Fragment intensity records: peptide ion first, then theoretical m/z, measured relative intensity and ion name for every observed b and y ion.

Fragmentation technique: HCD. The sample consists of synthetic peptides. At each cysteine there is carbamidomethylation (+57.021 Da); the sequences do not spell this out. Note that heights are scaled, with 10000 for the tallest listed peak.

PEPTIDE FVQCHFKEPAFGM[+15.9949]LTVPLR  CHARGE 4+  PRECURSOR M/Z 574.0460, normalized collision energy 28
175.1190 = 1000 <y1>, 193.1315 = 1300 <y3^2>, 242.6657 = 200 <y4^2>, 247.1441 = 1400 <b2>, 288.2030 = 300 <y2>, 349.7316 = 100 <y6^2>
375.2027 = 400 <b3>, 385.2558 = 10000 <y3>, 423.2493 = 200 <y7^2>, 474.2314 = 600 <b7^2>, 483.5642 = 600 <b12^3>, 484.3242 = 5200 <y4>
532.5760 = 1100 <b13^3>, 538.7527 = 900 <b8^2>, 585.3719 = 7700 <y5>, 587.2791 = 100 <b9^2>, 603.9532 = 900 <b15^3>, 622.7977 = 500 <b10^2>
672.2922 = 300 <b5>, 696.3319 = 600 <b11^2>, 698.4559 = 3301 <y6>, 724.8427 = 4299 <b12^2>, 798.3604 = 3601 <b13^2>, 819.3607 = 300 <b6>
845.4913 = 100 <y7>, 854.9023 = 800 <b14^2>, 902.5128 = 200 <y8>, 905.4262 = 400 <b15^2>, 947.4556 = 200 <b7>, 1076.4982 = 300 <b8>

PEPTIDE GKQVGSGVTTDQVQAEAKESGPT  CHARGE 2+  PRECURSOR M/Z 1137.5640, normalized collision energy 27
186.1237 = 2656 <b2>, 217.1183 = 2188 <y2>, 274.1397 = 938 <y3>, 314.1823 = 3750 <b3>, 361.1718 = 625 <y4>, 413.2507 = 6875 <b4>
470.2722 = 2188 <b5>, 490.2144 = 1719 <y5>, 557.3042 = 2656 <b6>, 614.3256 = 1719 <b7>, 618.3093 = 7188 <y6>, 689.3464 = 7500 <y7>
713.3940 = 7344 <b8>, 728.8732 = 469 <b15^2>, 793.3945 = 469 <b16^2>, 814.4418 = 3281 <b9>, 818.3890 = 4375 <y8>, 828.9130 = 938 <b17^2>
889.4261 = 6719 <y9>, 892.9605 = 1250 <b18^2>, 915.4894 = 2344 <b10>, 931.4423 = 938 <y19^2>, 957.4818 = 10000 <b19^2>, 980.9766 = 1406 <y20^2>
1000.9978 = 8438 <b20^2>, 1017.4847 = 6250 <y10>, 1029.5085 = 9062 <b21^2>, 1030.5164 = 7812 <b11>, 1045.0059 = 3594 <y21^2>, 1078.0349 = 1875 <b22^2>
1109.0533 = 625 <y22^2>, 1116.5531 = 3750 <y11>, 1158.5750 = 2656 <b12>, 1244.6117 = 5156 <y12>, 1257.6433 = 6250 <b13>, 1359.6387 = 2656 <y13>
1385.7019 = 3906 <b14>, 1456.7390 = 2969 <b15>, 1460.6864 = 2656 <y14>, 1561.7340 = 6094 <y15>, 1585.7816 = 3125 <b16>, 1656.8187 = 2344 <b17>
1660.8025 = 625 <y16>, 1717.8239 = 2031 <y17>, 1784.9137 = 1094 <b18>, 1804.8560 = 1406 <y18>, 1861.8774 = 3750 <y19>, 1960.9458 = 1250 <y20>

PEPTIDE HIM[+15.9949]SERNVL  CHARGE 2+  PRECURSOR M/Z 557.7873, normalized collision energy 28
132.1019 = 300 <y1>, 251.1503 = 8101 <b2>, 385.6843 = 300 <b6^2>, 398.1856 = 300 <b3>, 442.7058 = 1600 <b7^2>, 485.2177 = 100 <b4>
489.2579 = 700 <y8^2>, 492.2400 = 4700 <b8^2>, 501.3144 = 400 <y4>, 614.2603 = 200 <b5>, 630.3569 = 300 <y5>, 717.3890 = 2100 <y6>
864.4244 = 10000 <y7>, 977.5084 = 3601 <y8>

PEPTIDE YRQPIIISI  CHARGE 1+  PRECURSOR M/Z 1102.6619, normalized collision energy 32
320.1717 = 9316 <b2>, 448.2303 = 10000 <b3>, 655.4389 = 4773 <y6>, 658.3671 = 1364 <b5>, 771.4512 = 3635 <b6>, 783.4974 = 2046 <y7>
884.5353 = 3523 <b7>, 939.5986 = 2046 <y8>, 971.5673 = 3977 <b8>

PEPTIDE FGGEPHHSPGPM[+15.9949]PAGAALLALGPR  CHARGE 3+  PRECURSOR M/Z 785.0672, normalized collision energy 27
205.0972 = 400 <b2>, 262.1186 = 600 <b3>, 272.1717 = 200 <y2>, 329.1932 = 900 <y3>, 391.1612 = 1200 <b4>, 442.2773 = 500 <y4>
502.2227 = 900 <b10^2>, 513.3143 = 1200 <y5>, 550.7490 = 1700 <b11^2>, 553.8376 = 3301 <y12^2>, 624.2667 = 10000 <b12^2>, 625.2729 = 2700 <b6>
626.3984 = 1700 <y6>, 672.7932 = 500 <b13^2>, 675.8818 = 1000 <y14^2>, 704.3925 = 200 <y15^2>, 708.3117 = 3000 <b14^2>, 736.8224 = 1000 <b15^2>
739.4825 = 1600 <y7>, 752.9189 = 2200 <y16^2>, 762.3318 = 1000 <b7>, 772.3410 = 1400 <b16^2>, 796.4349 = 800 <y17^2>, 807.8596 = 1400 <b17^2>
810.5196 = 2300 <y8>, 849.3638 = 1801 <b8>, 864.4016 = 800 <b18^2>, 881.5567 = 1000 <y9>, 920.9436 = 400 <b19^2>, 933.4938 = 200 <y19^2>
938.5782 = 4700 <y10>, 946.4166 = 200 <b9>, 956.4622 = 400 <b20^2>, 982.0201 = 1801 <y20^2>, 1003.4380 = 1300 <b10>, 1009.6153 = 1000 <y11>
1013.0042 = 100 <b21^2>, 1075.0522 = 100 <y22^2>, 1100.4908 = 100 <b11>, 1103.5630 = 100 <y23^2>, 1106.6681 = 7798 <y12>, 1247.5262 = 1400 <b12>
1253.7035 = 200 <y13>

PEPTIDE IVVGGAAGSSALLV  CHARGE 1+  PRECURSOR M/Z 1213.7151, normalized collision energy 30
213.1598 = 4150 <b2>, 426.2711 = 2642 <b5>, 497.3082 = 8301 <b6>, 568.3453 = 8115 <b7>, 625.3668 = 6982 <b8>, 712.3988 = 6226 <b9>
799.4308 = 3020 <b10>, 870.4680 = 10000 <b11>, 983.5520 = 4529 <b12>

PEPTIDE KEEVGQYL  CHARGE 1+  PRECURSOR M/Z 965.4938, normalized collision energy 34
132.1019 = 900 <y1>, 258.1448 = 6001 <b2>, 295.1652 = 4900 <y2>, 387.1874 = 7598 <b3>, 423.2238 = 1000 <y3>, 480.2453 = 1100 <y4>
486.2558 = 10000 <b4>, 543.2773 = 3899 <b5>, 579.3137 = 1000 <y5>, 671.3359 = 8398 <b6>, 708.3563 = 600 <y6>, 834.3992 = 5801 <b7>

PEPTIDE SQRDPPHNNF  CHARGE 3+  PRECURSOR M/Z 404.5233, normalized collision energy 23
166.0863 = 1428 <y1>, 244.1166 = 2222 <b4^2>, 292.6430 = 159 <b5^2>, 363.1719 = 159 <y6^2>, 409.6988 = 476 <b7^2>, 466.7203 = 1428 <b8^2>
487.2259 = 3174 <b4>, 498.7359 = 159 <y8^2>, 523.7418 = 10000 <b9^2>, 584.2787 = 159 <b5>, 628.2838 = 159 <y5>, 725.3365 = 635 <y6>

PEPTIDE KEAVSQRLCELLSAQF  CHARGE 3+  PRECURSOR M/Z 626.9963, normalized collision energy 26
166.0863 = 8198 <y1>, 258.1448 = 100 <b2>, 294.1448 = 1899 <y2>, 365.1819 = 300 <y3>, 400.2247 = 200 <b7^2>, 428.2504 = 100 <b4>
452.2140 = 200 <y4>, 536.7820 = 200 <b9^2>, 601.3033 = 1801 <b10^2>, 657.8453 = 5200 <b11^2>, 714.3874 = 8701 <b12^2>, 726.3692 = 400 <y12^2>
757.9034 = 7300 <b13^2>, 775.9034 = 200 <y13^2>, 793.4219 = 7402 <b14^2>, 807.4247 = 100 <y7>, 857.4512 = 10000 <b15^2>

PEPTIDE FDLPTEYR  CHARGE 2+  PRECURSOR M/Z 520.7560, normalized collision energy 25
263.1026 = 3701 <b2>, 333.1663 = 2200 <y5^2>, 338.1823 = 500 <y2>, 376.1867 = 1400 <b3>, 389.7083 = 2500 <y6^2>, 467.2249 = 200 <y3>
568.2725 = 800 <y4>, 665.3253 = 10000 <y5>, 778.4094 = 2000 <y6>, 893.4363 = 900 <y7>